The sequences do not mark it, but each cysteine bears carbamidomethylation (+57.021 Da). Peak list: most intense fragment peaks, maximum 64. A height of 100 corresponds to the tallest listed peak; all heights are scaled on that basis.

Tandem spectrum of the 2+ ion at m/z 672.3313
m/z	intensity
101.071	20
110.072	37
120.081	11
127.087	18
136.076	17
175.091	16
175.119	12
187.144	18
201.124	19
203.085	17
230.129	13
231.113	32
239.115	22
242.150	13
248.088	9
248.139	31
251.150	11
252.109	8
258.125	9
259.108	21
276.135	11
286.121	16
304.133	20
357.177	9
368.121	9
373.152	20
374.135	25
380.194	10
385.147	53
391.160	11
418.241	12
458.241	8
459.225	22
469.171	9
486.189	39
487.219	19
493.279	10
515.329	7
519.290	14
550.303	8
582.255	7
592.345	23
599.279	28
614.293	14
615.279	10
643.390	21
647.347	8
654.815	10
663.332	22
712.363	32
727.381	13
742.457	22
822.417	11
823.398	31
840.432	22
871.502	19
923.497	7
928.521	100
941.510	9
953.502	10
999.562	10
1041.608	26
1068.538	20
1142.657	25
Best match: QFDIQLLTHND - almost certain
Modified residues: none
Intensity explained: 52%
Observed mass: 1342.648 Da
Cleavage: one end was not made by the enzyme
Ion assignments:
- 248.09: y(2)
- 385.15: y(3)
- 486.19: y(4)
- 599.28: y(5)
- 712.36: y(6)
- 840.43: y(7)
- 953.50: y(8)
- 1068.54: y(9)
- 276.14: b(2)
- 391.16: b(3)
- 368.12: y(3)-NH3
- 469.17: y(4)-NH3
- 582.26: y(5)-NH3
- 822.42: y(7)-H2O
- 823.40: y(7)-NH3
- 258.13: b(2)-H2O
- 259.11: b(2)-NH3
- 373.15: b(3)-H2O
- 374.14: b(3)-NH3
- 487.22: b(4)-NH3
- 614.29: b(5)-H2O
- 615.28: b(5)-NH3
- 727.38: b(6)-H2O
- 941.51: b(8)-H2O
- 101.07: a(1)
- 248.14: a(2)
- 663.33: prec-H2O(2+)
- 239.12: internal TH
- 242.15: internal IQ
- 252.11: internal HN
- 357.18: internal DIQ
- 110.07: H immonium
- 120.08: F immonium

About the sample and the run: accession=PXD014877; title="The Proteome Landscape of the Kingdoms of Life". Recorded for this sample: organism: Gallus gallus; fraction: high-pH fraction 7. Enzyme used for proteolysis: trypsin. Acquisition details: instrument Q Exactive, fragmentation HCD.